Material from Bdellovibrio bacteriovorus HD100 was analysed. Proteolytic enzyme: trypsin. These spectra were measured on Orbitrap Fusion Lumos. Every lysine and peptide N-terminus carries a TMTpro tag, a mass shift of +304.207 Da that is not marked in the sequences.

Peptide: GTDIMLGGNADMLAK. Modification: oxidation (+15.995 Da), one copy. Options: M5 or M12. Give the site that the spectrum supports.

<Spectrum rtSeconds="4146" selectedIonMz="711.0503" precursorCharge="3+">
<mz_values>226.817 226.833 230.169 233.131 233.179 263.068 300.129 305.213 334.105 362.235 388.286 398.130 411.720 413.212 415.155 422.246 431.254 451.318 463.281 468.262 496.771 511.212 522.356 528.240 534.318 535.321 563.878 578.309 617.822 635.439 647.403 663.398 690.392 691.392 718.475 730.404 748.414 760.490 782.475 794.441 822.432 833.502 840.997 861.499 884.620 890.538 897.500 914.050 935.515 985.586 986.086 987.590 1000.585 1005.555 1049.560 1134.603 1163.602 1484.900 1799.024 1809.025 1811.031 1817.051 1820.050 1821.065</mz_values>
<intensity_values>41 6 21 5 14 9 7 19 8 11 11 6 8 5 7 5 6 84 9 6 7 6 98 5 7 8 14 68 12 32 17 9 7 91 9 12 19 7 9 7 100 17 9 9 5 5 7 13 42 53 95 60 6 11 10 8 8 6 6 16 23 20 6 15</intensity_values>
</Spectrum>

For y4+ at 782.475, b5+ at 822.432 and y5+ at 897.500, M12 gives a match and placement on M5 gives none. Modification site M12, peptide GTDIMLGGNADM(+15.99)LAK.

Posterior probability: 99%
Fragment assignments:
451.32	y1+
522.36	y2+
635.44	y3+
782.48	y4+
897.50	y5+
362.24	b1+
463.28	b2+
578.31	b3+
691.39	b4+
822.43	b5+
935.52	b6+
1049.56	b8+
1163.60	b9+
718.48	y4-CH4SO+
833.50	y5-CH4SO+
663.40	a4+
794.44	a5+
263.07	int(DM(+15.99))
300.13	int(GGNA)
334.11	int(ADM(+15.99))
305.21	tag ion